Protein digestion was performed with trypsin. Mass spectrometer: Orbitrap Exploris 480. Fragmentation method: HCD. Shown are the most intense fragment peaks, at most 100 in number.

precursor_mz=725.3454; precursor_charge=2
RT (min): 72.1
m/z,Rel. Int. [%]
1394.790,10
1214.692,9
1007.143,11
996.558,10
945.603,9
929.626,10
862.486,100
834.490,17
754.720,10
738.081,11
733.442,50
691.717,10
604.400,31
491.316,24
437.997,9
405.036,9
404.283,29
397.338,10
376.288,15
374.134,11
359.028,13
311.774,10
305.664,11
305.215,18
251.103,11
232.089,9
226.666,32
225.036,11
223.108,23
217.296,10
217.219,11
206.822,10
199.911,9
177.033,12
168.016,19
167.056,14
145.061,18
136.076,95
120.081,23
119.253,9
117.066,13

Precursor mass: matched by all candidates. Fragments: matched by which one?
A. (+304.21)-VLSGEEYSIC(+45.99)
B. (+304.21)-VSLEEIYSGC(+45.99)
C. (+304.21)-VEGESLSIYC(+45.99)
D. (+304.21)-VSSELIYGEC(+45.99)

Choose B, (+304.21)-VSLEEIYSGC(+45.99).

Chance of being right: 0.99
Marked peaks: 168.016 (y1); 225.036 (y2); 404.283 (b1); 491.316 (b2); 604.400 (b3); 733.442 (b4); 862.486 (b5); 376.288 (a1); 834.490 (a5); 117.066 (internal SG-CO); 145.061 (internal SG); 223.108 (internal YS-CO); 251.103 (internal YS); 136.076 (immonium Y); 305.215 (tag ion)